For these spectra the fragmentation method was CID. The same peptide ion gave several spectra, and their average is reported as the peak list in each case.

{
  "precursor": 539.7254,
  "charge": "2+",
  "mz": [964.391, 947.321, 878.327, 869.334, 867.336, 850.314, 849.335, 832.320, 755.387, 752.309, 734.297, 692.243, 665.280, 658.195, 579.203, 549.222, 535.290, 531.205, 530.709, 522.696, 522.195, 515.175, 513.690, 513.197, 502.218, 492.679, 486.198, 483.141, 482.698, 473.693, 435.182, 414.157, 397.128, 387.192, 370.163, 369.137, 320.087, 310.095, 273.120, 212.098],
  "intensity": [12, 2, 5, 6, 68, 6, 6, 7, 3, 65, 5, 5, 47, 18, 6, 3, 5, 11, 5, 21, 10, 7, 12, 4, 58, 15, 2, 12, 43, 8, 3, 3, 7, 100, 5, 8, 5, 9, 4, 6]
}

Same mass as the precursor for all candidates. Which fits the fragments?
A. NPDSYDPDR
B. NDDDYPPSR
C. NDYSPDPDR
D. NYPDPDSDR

Candidate A. Matched b and y ions: 10 for A, 2 for B, 5 for C and 2 for D.

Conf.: secure
Ions assigned:
387.192,y3
867.336,y7
752.309,y6
502.218,y4
665.280,y5
482.698,y8++
964.391,y8
531.205,parent-NH3++
310.095,b3-NH3
473.693,y8-H2O++
397.128,b4-NH3
850.314,y7-NH3
849.335,y7-H2O
212.098,b2
692.243,b6
370.163,y3-NH3
530.709,parent-H2O++
734.297,y6-H2O
414.157,b4